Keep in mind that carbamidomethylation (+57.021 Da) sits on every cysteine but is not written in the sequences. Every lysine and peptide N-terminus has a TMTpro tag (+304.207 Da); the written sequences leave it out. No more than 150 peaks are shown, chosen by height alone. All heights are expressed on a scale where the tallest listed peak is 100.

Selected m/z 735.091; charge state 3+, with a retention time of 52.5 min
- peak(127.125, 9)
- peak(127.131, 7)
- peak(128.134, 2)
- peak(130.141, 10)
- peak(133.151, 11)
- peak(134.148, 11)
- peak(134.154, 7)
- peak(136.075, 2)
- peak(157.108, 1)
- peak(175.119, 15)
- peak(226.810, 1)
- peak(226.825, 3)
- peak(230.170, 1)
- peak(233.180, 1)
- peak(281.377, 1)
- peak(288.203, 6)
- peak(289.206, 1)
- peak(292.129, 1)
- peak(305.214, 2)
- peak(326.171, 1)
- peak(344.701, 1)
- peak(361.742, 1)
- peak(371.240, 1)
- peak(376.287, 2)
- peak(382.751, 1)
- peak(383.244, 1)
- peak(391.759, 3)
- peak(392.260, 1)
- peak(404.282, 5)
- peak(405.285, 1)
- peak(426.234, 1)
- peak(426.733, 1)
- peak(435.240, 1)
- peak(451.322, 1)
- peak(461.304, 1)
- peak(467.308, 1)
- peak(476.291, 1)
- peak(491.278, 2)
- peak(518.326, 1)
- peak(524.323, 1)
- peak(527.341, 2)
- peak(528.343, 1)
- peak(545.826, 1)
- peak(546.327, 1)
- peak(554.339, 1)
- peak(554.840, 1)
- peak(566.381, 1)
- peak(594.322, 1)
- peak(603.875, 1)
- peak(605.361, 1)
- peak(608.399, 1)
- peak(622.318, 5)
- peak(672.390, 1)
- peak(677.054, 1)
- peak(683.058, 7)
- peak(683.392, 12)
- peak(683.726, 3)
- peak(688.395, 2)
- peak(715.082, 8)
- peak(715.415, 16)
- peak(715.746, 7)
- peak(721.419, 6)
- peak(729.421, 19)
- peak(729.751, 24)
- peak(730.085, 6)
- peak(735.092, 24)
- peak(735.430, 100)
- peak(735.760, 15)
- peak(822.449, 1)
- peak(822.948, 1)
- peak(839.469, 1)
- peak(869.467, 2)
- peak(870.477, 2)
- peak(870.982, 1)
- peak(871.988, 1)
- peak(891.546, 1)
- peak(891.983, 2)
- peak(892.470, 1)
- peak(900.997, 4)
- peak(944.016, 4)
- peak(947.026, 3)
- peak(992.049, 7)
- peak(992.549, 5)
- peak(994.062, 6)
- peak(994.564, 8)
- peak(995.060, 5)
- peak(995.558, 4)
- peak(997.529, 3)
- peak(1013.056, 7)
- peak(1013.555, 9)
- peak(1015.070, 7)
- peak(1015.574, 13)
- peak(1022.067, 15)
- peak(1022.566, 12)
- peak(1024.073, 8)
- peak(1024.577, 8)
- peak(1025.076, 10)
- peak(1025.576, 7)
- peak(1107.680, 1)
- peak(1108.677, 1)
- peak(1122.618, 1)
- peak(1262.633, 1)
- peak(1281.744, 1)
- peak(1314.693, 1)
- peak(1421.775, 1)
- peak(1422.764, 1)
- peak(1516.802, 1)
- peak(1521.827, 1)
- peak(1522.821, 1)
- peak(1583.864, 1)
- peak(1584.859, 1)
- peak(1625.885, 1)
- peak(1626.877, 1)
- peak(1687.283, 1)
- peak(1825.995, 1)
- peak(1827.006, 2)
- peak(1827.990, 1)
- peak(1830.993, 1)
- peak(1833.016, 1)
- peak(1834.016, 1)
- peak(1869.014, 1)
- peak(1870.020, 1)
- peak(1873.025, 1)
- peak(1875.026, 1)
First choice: VGGSTYQVPVEVRPVRR
ID confidence: almost certain, 99%
Modified residues: only the fixed ones; Chemical formula: C91[13C]7H164N28[15N]2O27; Monoisotopic mass: 2202.2558 Da; Share of listed intensity explained: 38%; Cleavages seen: 11 of 16; Measured neutral mass: 2202.251 Da; Order taken from the database: T5-Y6, P9-E11, V12-R13, P14-V15
Fragment annotation: 127.125 tag reporter, 127.131 tag reporter, 128.134 tag reporter, 130.141 tag reporter, 133.151 tag reporter, 134.148 tag reporter, 134.154 tag reporter, 136.075 imm. Y, 157.108 y1-H2O, 175.119 y1, 305.214 tag ion, 326.171 PVE internal, 376.287 a1, 383.244 y6-NH3++, 391.759 y6++, 392.260 y6++ iso1, 404.282 b1, 405.285 b1 iso1, 461.304 b2, 518.326 b3, 527.341 y4, 528.343 y4 iso1, 545.826 y9-NH3++, 546.327 y9-NH3++ iso1, 554.339 y9++, 554.840 y9++ iso1, 603.875 y10++, 605.361 b4, 688.395 b5-H2O, 729.421 p-NH3+++, 729.751 p-NH3+++ iso1, 730.085 p-NH3+++ iso2, 735.092 p+++, 869.467 b6, 870.477 b6 iso1, 891.983 y16-NH3++, 997.529 b7, 1015.070 b16++, 1015.574 b16++ iso1, 1107.680 y9, 1108.677 y9 iso1, 1421.775 b11, 1873.025 b15

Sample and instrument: The proteins were cleaved with trypsin. MS/MS acquired on Orbitrap Fusion Lumos.